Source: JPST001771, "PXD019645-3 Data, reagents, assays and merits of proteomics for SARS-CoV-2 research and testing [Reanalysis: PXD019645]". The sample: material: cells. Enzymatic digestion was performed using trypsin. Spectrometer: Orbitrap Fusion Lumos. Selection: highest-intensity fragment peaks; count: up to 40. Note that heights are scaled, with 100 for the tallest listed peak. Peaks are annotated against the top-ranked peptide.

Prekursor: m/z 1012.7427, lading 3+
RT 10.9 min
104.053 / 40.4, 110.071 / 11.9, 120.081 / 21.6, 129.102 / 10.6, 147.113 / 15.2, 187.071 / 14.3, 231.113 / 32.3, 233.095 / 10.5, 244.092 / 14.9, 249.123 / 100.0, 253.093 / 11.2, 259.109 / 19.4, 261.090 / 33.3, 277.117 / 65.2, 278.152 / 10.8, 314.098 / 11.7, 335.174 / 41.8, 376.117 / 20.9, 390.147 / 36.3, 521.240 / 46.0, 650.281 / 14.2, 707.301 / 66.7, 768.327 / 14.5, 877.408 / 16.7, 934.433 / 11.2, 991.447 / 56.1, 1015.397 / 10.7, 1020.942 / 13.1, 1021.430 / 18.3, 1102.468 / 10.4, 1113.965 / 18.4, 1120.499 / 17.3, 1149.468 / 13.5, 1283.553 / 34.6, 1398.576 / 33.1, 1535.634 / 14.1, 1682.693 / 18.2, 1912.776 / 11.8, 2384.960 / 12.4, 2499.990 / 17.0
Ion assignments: 147.113 y1+, 278.152 y2+, 335.174 y3+, 521.240 y5+, 650.281 y6+, 707.301 y7+, 877.408 y9+, 934.433 y10+, 991.447 y11+, 1120.499 y12+, 1283.553 y13+, 1398.576 y14+, 1535.634 y15+, 768.327 y15++, 1682.693 y16+, 1912.776 y18+, 1020.942 y20++, 1113.965 y22++, 1149.468 y23++, 2384.960 y24+, 2499.990 y25+, 277.117 b2+, 129.102 y1-H2O+, 1102.468 y12-H2O+, 259.109 b2-H2O+, 390.147 b3-H2O+, 249.123 a2+, 187.071 internal GE, 233.095 internal ME-CO, 244.092 internal GEG, 253.093 internal HD, 261.090 internal ME, 376.117 internal MED, 104.053 imm. M, 110.071 imm. H, 120.081 imm. F
Proposed peptides:
1. EFMEDSAGEGATEFHDYEGGGIGEGEGMK, 99%
Modifications: none; Precursor error: -0.3 ppm; Bonds covered: 21 of 28; Order taken from the database: E1-F2, M3-E4, G8-E9, G10-A11, T12-E13, G21-I22, G25-E26